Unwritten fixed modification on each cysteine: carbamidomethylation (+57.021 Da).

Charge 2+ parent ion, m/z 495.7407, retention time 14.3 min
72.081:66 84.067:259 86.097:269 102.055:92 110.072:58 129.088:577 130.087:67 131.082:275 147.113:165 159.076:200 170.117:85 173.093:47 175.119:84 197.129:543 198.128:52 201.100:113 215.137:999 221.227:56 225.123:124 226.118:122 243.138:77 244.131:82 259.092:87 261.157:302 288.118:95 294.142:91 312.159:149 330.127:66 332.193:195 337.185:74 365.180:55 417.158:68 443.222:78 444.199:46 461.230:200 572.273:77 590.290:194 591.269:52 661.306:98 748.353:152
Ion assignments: 147.113 is y1 +K; 261.157 is y2 +N; 332.193 is y3 +A; 461.230 is y4 +E; 590.290 is y5 +E; 661.306 is y6 +A; 748.353 is y7 +S; 243.138 is b2 +EI; 130.087 is y1-NH3; 244.131 is y2-NH3; 443.222 is y4-H2O; 572.273 is y5-H2O; 225.123 is b2-H2O; 312.159 is b3-H2O; 102.055 is a1; 215.137 is a2; 131.082 is internal-SA-CO; 159.076 is internal-SA; 259.092 is internal-EE; 288.118 is internal-SAE; 86.097 is immonium L/I
Best match: EISAEEANK
Reliability: 99%
Also possible: -
Modifications: none; Formula: C40H67N11O18; Error: +0.3 ppm; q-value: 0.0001; From protein: Iron-compound ABC transporter, iron compound-binding protein (SPD_0915, A0A0H2ZRN8)

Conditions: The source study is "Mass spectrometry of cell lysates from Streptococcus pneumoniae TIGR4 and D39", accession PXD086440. The study's record names Streptococcus pneumoniae TIGR4 and Streptococcus pneumoniae D39. The sample: strain: TIGR4; genotype: wild type; material: cell lysate; extract: size-exclusion fractions 4-5, >10 kDa, SDS-PAGE band. Cleavage enzyme: trypsin. The data come from Q Exactive HF.